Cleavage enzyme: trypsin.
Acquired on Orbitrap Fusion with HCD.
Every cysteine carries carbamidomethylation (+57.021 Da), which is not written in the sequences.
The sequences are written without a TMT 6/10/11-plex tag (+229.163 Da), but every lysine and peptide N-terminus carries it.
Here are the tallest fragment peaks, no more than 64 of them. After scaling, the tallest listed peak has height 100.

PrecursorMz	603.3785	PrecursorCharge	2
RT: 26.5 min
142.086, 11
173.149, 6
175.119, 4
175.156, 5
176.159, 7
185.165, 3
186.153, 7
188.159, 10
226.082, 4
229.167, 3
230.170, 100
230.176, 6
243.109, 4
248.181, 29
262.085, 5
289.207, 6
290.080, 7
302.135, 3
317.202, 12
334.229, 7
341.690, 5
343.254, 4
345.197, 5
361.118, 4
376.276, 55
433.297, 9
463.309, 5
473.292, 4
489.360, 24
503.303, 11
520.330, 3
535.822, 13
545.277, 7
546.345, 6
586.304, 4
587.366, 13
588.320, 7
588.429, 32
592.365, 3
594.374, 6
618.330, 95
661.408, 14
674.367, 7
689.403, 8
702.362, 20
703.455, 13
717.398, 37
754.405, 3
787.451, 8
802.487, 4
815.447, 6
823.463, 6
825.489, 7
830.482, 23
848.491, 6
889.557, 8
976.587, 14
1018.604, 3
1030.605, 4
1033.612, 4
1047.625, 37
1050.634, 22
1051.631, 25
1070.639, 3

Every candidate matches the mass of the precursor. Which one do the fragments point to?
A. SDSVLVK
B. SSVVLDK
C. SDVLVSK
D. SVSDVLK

Chosen: D (SVSDVLK). b and y ions matched in the spectrum: 6 for A, 6 for B, 5 for C and 10 for D.

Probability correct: 0.90
Fragment annotation:
  230.170 cleaved tag
  618.330 b(4)
  376.276 y(1)
  717.398 b(5)
  588.429 y(3)
  489.360 y(2)
  830.482 b(6)
  703.455 y(4)
  317.202 b(1)
  503.303 b(3)
  889.557 y(6)
  689.403 a(5)
  289.207 a(1)
  594.374 precursor-H2O 2+
  802.487 a(6)
  302.135 internal-VSD